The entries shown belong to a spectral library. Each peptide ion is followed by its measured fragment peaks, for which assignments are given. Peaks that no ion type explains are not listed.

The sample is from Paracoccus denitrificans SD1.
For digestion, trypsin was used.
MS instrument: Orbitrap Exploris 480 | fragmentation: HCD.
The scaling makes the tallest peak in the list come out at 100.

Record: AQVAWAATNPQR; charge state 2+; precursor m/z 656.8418
101.071 15 imm. Q
159.092 18 imm. W
175.119 22 y1+
183.077 23 b2-NH3+
200.103 100 b2+
226.118 3 int(AAT-H2O)
244.129 4 int(AAT)
282.145 4 b3-NH3+
299.171 52 b3+
329.162 4 int(AWA)
353.182 4 b4-NH3+
370.209 20 b4+
383.206 6 y3-NH3+
400.229 15 y3+
514.275 7 y4+
627.324 5 b6+
686.359 37 y6+
757.395 89 y7+
943.474 68 y8+
1014.512 54 y9+
1113.572 38 y10+
Conf.: almost certain